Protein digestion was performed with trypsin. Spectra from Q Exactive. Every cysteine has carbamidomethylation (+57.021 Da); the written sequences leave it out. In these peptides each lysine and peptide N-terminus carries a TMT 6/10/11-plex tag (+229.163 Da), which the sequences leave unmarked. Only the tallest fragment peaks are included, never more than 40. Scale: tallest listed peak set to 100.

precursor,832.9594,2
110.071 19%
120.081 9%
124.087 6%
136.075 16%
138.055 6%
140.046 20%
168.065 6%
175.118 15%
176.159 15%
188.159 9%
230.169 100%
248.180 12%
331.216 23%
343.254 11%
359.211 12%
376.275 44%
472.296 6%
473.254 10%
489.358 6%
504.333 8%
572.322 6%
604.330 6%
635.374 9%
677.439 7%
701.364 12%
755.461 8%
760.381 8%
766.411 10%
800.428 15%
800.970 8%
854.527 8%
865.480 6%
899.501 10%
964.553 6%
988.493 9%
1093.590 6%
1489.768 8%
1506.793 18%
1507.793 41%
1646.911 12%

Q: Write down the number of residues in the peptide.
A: Number of residues: 10.

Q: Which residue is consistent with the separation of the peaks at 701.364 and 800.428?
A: Gap: 99.064 | Match: valine (V) | Residue mass: 99.068

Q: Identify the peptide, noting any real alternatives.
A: {"ENVEVVMMQK": "99%"}

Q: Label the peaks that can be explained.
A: 230.169 = whole tag, 331.216 = a1, 359.211 = b1, 376.275 = y1, 473.254 = b2, 504.333 = y2, 572.322 = b3, 635.374 = y3, 701.364 = b4, 766.411 = y4, 800.428 = b5, 865.480 = y5, 899.501 = b6, 964.553 = y6, 1093.590 = y7

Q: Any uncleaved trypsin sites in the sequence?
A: Missed sites: 0.

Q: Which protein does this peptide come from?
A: Uncharacterized protein (NEMVEDRAFT_v1g203270, A7RWN6), residues 1379 to 1388.

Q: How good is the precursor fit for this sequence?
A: We calculate m/z 832.9594, so the error is 0.0 ppm.

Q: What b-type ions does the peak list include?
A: b1, b2, b3, b4, b5 and b6.